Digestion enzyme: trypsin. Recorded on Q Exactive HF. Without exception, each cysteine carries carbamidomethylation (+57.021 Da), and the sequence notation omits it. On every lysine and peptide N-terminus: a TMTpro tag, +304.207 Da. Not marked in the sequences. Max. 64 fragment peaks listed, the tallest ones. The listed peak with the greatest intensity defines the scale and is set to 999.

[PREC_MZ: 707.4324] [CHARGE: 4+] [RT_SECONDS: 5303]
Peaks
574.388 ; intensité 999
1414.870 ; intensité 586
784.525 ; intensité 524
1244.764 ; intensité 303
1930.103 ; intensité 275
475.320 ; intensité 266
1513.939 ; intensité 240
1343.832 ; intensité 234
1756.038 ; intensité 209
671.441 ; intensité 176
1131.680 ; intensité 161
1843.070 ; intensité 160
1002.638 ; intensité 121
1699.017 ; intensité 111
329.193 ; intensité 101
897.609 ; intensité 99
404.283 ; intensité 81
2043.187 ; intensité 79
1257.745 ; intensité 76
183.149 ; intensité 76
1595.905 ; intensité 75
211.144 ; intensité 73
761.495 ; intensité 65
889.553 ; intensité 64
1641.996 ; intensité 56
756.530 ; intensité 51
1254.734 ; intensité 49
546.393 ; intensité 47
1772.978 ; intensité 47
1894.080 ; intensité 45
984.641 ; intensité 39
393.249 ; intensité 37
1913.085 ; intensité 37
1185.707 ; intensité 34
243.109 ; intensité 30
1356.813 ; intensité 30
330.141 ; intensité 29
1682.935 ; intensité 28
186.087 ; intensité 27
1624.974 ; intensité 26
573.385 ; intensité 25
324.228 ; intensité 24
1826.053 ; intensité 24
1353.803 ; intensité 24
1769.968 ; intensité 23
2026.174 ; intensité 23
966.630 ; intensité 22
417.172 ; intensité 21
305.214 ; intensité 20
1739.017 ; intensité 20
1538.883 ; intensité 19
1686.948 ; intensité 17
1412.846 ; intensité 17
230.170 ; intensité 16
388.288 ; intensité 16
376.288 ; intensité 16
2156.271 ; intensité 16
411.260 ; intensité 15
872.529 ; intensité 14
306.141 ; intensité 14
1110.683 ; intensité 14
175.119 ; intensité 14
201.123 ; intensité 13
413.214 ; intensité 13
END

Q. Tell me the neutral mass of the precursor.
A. 2825.700 Da, the result of (m/z minus 1.00728) times 4.

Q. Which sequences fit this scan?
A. VAVPLLSSGGQVAVLELQKPGR [0.99]

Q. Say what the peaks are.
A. {"574.388": "b3", "1414.870": "y10", "784.525": "b5", "1244.764": "y8", "1930.103": "y16", "475.320": "b2", "1513.939": "y11", "1343.832": "y9", "1756.038": "y14", "671.441": "b4", "1131.680": "y7", "1843.070": "y15", "1002.638": "y6", "1699.017": "y13", "329.193": "y3", "897.609": "b6", "404.283": "b1", "2043.187": "y17", "183.149": "PL-CO internal", "211.144": "PL internal", "761.495": "y4", "889.553": "y5", "1641.996": "y12", "756.530": "a5", "546.393": "a3", "984.641": "b7", "1913.085": "y16-NH3", "1185.707": "b10", "243.109": "GGQ internal", "330.141": "SGGQ internal", "186.087": "GQ internal", "1624.974": "y12-NH3", "324.228": "PLL internal", "1826.053": "y15-NH3", "2026.174": "y17-NH3", "966.630": "b7-H2O", "305.214": "tag ion", "1739.017": "y14-NH3", "1412.846": "b12", "376.288": "a1", "2156.271": "y18", "411.260": "PLLS internal", "872.529": "y5-NH3", "1110.683": "b9-H2O", "175.119": "y1", "201.123": "LS internal"}

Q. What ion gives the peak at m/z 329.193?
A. The peak at m/z 329.193 comes from y3, that is, the last 3 residues (PGR), charge 1+.

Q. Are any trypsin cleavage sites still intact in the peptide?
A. It has none.

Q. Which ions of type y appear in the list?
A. y1, y3, y4, y5, y6, y7, y8, y9, y10, y11, y12, y13, y14, y15, y16, y17 and y18.

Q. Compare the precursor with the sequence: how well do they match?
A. Expected m/z 707.4320; deviation +0.6 ppm.